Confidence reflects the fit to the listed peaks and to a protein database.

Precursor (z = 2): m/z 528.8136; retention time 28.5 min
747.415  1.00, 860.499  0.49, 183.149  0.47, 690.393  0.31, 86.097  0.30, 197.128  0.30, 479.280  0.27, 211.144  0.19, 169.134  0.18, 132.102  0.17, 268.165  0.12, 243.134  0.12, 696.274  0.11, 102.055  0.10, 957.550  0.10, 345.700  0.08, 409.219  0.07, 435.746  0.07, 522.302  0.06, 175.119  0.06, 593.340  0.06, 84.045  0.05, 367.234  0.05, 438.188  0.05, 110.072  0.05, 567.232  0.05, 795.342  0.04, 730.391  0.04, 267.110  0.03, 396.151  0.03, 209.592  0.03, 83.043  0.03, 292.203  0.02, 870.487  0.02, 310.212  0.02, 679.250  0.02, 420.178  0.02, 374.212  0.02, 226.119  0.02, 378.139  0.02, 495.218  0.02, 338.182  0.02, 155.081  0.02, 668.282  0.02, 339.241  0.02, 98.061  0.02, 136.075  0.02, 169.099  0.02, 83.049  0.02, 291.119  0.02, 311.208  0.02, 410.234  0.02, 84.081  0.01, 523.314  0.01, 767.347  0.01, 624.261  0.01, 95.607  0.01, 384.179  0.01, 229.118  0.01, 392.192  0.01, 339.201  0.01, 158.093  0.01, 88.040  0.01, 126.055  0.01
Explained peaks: 86.097 Imm-L/I | 136.075 Imm-Y | 155.081 int GP | 158.093 y1-NH3 | 169.099 int PA | 169.134 a2 | 175.119 y1 | 183.149 int PL-CO | 197.128 b2 | 211.144 int PL | 226.119 int GPA | 268.165 int PLG | 292.203 b3-H2O | 310.212 b3 | 338.182 y2 | 339.201 int LGPA | 339.241 a4 | 345.700 y6++ | 367.234 b4 | 374.212 y7++ | 392.192 y3-NH3 | 409.219 y3 | 479.280 y9++ | 522.302 y4 | 593.340 y5 | 690.393 y6 | 730.391 y7-NH3 | 747.415 y7 | 860.499 y8 | 957.550 y9
Candidate peptides:
- VPLGPALAYR (prob. 99%)
Modified residues: none
Theoretical neutral mass: 1055.6128 Da
Intensity explained: 78%
From protein: Alpha-2-HS-glycoprotein (AHSG, A0A384D8Z2)
Residues: 19-28
Observed mass: 1055.613 Da
Peptide ends: one end was not made by the enzyme

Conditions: This one is from Ursus arctos arctos. Experimental condition: material: blood plasma (EDTA); extract: 50K MWCO filter permeate. For digestion, trypsin was used. Spectra from Q Exactive HF, fragmentation method HCD.